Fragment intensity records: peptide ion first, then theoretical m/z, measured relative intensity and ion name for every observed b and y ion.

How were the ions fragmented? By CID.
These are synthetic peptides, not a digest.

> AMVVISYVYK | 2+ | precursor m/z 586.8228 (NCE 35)
203.085 307 b2
302.153 461 b3
310.176 230 y2
401.222 384 b4
409.245 77 y3
485.784 307 y8^2
514.306 461 b5
551.304 154 y9^2
572.308 538 y4
601.338 154 b6
659.340 768 y5
772.424 999 y6
863.470 77 b8
871.492 922 y7
970.561 692 y8
1026.533 77 b9

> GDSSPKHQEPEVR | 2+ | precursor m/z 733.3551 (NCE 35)
274.187 310 y2
347.120 20 b4
447.725 60 y7^2
483.717 20 b9^2
500.283 519 y4
511.773 20 y8^2
560.299 470 y9^2
572.267 80 b6
603.815 60 y10^2
629.325 250 y5
647.331 999 y11^2
704.844 50 y12^2
709.326 30 b7
757.384 230 y6
837.385 100 b8
894.443 839 y7
966.428 280 b9
1022.538 20 y8
1119.591 60 y9
1192.523 220 b11
1291.591 70 b12

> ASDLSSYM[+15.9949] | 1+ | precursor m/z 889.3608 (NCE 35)
329.117 180 y2
387.187 10 b4
416.149 150 y3
474.219 60 b5
503.181 270 y4
561.251 140 b6
616.265 110 y5
724.315 999 b7
731.292 470 y6
818.324 10 y7

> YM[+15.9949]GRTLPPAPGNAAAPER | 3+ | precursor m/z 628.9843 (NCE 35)
262.618 10 b4^2
272.148 50 y5^2
304.162 10 y2
311.106 30 b2
364.688 20 y7^2
369.684 40 b6^2
401.214 110 y3
418.210 290 b7^2
441.725 999 y9^2
466.737 90 b8^2
472.251 170 y4
477.244 20 y10^2
502.255 490 b9^2
524.229 30 b4
525.770 30 y11^2
543.289 360 y5
550.781 60 b10^2
574.296 679 y12^2
579.292 160 b11^2
614.326 250 y6
636.314 30 b12^2
671.832 370 b13^2
681.362 10 y14^2
707.351 180 b14^2
728.369 310 y7
738.360 350 b6
742.869 210 b15^2
759.413 20 y15^2
785.390 100 y8
787.924 60 y16^2
791.396 10 b16^2
835.413 120 b7
855.917 30 b17^2
861.441 30 y17^2
882.443 290 y9
953.480 20 y10
1003.503 549 b9
1050.533 50 y11
1147.585 10 y12

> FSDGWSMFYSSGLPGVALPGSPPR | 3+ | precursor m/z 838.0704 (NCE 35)
305.669 60 y6^2
362.211 10 y7^2
369.224 70 y3
397.730 10 y8^2
456.257 30 y4
513.278 40 y5
524.301 230 y11^2
580.843 10 y12^2
593.235 70 b5
609.354 20 y13^2
610.331 999 y6
652.870 20 y14^2
680.267 20 b6
696.386 60 y15^2
723.415 190 y7
777.917 80 y16^2
794.452 260 y8
811.308 100 b7
851.452 50 y17^2
893.520 30 y9
916.972 30 y18^2
950.542 30 y10
958.376 80 b8
960.488 50 y19^2
1047.595 220 y11
1121.440 50 b9
1208.472 10 b10
1295.504 10 b11
1352.525 50 b12
1465.609 210 b13
1902.873 30 b18

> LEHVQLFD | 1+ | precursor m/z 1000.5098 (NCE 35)
380.193 120 b3
394.197 30 y3
479.261 140 b4
522.256 40 y4
607.320 310 b5
621.324 40 y5
720.404 869 b6
758.383 230 y6
867.472 999 b7
887.426 20 y7

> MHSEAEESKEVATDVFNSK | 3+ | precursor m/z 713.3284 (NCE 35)
234.145 20 y2
269.107 130 b2
343.134 10 b6^2
348.188 20 y3
356.139 20 b3
441.222 20 y8^2
485.181 20 b4
495.256 60 y4
515.219 20 b9^2
555.277 10 y10^2
556.218 40 b5
579.740 100 b10^2
594.325 100 y5
619.325 20 y11^2
629.274 180 b11^2
662.841 150 y12^2
664.793 150 b12^2
685.261 110 b6
727.362 50 y13^2
772.830 60 b14^2
791.883 60 y14^2
810.399 290 y7
814.304 110 b7
822.365 50 b15^2
827.402 60 y15^2
881.436 310 y8
891.923 170 y16^2
895.899 50 b16^2
901.336 50 b8
935.439 999 y17^2
952.920 30 b17^2
980.505 110 y9
996.436 80 b18^2
1003.969 120 y18^2
1029.431 30 b9
1109.547 90 y10
1158.473 10 b10
1257.542 10 b11